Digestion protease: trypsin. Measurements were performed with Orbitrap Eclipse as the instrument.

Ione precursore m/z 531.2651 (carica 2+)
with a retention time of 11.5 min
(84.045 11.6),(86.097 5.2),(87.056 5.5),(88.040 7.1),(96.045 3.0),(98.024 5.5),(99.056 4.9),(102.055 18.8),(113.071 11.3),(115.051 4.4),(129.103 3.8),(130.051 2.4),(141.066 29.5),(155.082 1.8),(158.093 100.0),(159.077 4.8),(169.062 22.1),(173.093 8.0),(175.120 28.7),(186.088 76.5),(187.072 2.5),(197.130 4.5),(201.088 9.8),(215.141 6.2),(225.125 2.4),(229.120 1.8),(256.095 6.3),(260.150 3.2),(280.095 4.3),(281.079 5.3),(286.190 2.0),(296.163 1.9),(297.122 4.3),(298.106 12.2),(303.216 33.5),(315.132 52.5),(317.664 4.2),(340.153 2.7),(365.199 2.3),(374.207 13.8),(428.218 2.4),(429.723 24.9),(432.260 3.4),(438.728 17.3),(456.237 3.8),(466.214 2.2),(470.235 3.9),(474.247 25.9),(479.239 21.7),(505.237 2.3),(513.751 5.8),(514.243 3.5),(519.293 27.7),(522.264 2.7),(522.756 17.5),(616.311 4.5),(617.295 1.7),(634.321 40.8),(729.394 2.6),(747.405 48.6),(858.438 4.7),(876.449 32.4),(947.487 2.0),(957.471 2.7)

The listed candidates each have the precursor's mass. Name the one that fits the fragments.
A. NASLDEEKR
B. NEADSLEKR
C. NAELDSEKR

C, peptide NAELDSEKR.

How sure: near certain
Marked peaks: 84.045 [imm. E-H2O], 86.097 [imm. L/I], 87.056 [a1], 88.040 [imm. D], 102.055 [imm. E], 158.093 [a2], 169.062 [b2-NH3], 173.093 [internal AE-CO], 175.120 [y1], 186.088 [b2], 201.088 [internal AE], 229.120 [internal LD], 260.150 [y4++], 286.190 [y2-NH3], 297.122 [b3-H2O], 298.106 [b3-NH3], 303.216 [y2], 315.132 [b3], 317.664 [y5++], 365.199 [y6-H2O++], 374.207 [y6++], 428.218 [b4], 429.723 [y7-H2O++], 432.260 [y3], 438.728 [y7++], 474.247 [y8++], 519.293 [y4], 522.264 [precursor-H2O++], 522.756 [precursor-NH3++], 616.311 [y5-H2O], 617.295 [y5-NH3], 634.321 [y5], 729.394 [y6-H2O], 747.405 [y6], 858.438 [y7-H2O], 876.449 [y7], 947.487 [y8]